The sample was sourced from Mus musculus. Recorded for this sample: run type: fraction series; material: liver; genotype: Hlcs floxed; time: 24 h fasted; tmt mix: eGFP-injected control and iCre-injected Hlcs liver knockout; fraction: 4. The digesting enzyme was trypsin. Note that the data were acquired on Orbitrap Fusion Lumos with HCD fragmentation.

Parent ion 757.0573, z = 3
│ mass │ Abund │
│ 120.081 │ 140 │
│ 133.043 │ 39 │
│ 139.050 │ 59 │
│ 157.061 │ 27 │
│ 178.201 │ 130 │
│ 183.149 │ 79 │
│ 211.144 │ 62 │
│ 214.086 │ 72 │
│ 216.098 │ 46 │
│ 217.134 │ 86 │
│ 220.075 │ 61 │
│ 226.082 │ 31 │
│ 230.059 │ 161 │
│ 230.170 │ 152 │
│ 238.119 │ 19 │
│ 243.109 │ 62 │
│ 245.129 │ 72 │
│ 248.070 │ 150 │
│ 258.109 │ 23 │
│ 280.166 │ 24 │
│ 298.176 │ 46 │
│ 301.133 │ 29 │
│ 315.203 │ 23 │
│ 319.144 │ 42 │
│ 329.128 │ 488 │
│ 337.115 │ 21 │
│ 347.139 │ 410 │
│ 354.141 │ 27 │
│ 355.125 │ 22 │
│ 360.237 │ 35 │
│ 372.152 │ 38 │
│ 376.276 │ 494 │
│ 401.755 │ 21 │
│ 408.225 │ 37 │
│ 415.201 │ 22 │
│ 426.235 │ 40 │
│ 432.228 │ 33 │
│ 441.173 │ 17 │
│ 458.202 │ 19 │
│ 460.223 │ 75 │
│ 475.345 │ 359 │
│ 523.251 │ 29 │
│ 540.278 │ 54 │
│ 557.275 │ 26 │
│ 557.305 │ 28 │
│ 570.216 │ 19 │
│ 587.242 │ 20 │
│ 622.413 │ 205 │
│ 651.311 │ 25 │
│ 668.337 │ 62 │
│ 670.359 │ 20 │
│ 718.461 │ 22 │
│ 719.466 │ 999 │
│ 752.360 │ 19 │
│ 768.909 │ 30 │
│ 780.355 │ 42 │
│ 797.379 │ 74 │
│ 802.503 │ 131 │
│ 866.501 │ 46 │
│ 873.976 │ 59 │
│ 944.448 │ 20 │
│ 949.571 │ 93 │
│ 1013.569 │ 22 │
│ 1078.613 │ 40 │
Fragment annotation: y1 at 376.276; y2 at 475.345; y3 at 622.413; y4 at 719.466; y4(2+) at 360.237; y5 at 866.501; y6 at 1013.569; b2 at 248.070; b3 at 347.139; b4 at 460.223; b5 at 557.275; b6 at 670.359; y5-CH4SO at 802.503; y6-CH4SO at 949.571; y7-CH4SO at 1078.613; b2-H2O at 230.059; b3-H2O at 329.128; a1 at 133.043; a2 at 220.075; a3 at 319.144; a4 at 432.228; int(LP-CO) at 183.149; int(LP) at 211.144; int(SQ) at 216.098; int(PF-CO) at 217.134; int(QN) at 243.109; int(PF) at 245.129; int(QE) at 258.109; int(PLS-H2O) at 280.166; int(PLS) at 298.176; int(NQE-H2O) at 354.141; int(NQE) at 372.152; int(PLSQ) at 426.235; int(SQNQ) at 458.202; int(PLSQN) at 540.278; int(PLSQNQ) at 668.337; imm F at 120.081; cleaved tag at 230.170
Top candidate: C(cam)SVLPLSQNQEFM(ox)PFVK(tmt)
Probability: 0.99
Elemental formula: C99[13C]4H162N23[15N]O29S2; Calculated monoisotopic mass: 2268.1486 Da; Error: +0.7 ppm; Intensity explained: 84%; Bonds covered: 11 of 16; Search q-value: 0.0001; From protein: Glycine--tRNA ligase (Gars1, Q9CZD3); Position in protein: 606-622; Organism: Mus musculus; Observed mass: 2268.150 Da